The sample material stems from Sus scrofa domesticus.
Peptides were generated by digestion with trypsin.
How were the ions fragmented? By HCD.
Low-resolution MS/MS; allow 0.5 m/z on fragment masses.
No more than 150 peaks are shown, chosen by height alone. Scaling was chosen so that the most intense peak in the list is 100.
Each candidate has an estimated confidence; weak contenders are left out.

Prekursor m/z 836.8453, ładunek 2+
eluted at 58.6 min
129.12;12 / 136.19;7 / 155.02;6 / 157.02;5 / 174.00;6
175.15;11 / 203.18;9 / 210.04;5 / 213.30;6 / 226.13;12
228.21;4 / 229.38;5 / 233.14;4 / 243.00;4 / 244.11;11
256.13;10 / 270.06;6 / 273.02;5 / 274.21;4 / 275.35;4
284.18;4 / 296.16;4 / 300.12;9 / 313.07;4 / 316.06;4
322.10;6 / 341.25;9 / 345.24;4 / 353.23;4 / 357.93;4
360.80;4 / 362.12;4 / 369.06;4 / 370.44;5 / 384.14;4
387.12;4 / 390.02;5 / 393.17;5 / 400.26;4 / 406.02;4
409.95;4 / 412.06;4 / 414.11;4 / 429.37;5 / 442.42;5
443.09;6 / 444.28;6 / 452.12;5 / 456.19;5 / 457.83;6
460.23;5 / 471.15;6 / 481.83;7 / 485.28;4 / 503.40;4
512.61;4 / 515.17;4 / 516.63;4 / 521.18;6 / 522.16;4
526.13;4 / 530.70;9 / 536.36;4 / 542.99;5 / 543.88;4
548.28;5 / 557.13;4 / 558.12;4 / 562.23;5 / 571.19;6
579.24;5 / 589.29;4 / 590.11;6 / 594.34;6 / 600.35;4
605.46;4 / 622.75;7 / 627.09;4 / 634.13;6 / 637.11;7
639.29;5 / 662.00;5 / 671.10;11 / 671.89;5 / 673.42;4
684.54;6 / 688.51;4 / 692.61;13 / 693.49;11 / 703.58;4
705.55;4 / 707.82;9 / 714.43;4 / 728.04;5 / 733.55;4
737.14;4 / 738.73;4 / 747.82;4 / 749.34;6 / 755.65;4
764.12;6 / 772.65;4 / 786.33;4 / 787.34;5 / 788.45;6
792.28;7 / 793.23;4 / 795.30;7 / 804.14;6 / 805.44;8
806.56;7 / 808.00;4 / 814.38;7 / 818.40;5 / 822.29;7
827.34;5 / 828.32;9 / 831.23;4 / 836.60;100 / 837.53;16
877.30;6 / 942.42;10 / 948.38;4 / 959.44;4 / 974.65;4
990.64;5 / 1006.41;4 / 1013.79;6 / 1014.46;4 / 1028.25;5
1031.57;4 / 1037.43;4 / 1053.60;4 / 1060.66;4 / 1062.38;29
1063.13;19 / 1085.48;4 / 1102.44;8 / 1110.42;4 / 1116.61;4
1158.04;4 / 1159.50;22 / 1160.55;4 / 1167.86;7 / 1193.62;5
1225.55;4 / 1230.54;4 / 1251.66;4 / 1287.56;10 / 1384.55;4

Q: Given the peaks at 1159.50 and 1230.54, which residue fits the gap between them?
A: Here the gap is 71.04, a match for alanine (A) with its residue mass of 71.04.

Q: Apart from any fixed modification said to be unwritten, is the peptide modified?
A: Yes (acetylation on the N-terminus and carbamidomethylation on C7).

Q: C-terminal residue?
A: Arginine, symbol R.

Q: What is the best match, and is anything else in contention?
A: (ac)-MDPGAGC(cam)FSEEQFR, probability 99%

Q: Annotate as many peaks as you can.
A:
| m/z | ion |
|---|---|
| 175.15 | y1 |
| 322.10 | y2 |
| 579.24 | y4 |
| 795.30 | y6 |
| 942.42 | y7 |
| 1102.44 | y8 |
| 1159.50 | y9 |
| 1230.54 | y10 |
| 1287.56 | y11 |
| 1384.55 | y12 |
| 174.00 | b1 |
| 443.09 | b4 |
| 571.19 | b6 |
| 562.23 | y4-NH3 |
| 1085.48 | y8-NH3 |
| 828.32 | precursor-H2O++ |
| 1160.55 | y9 13C |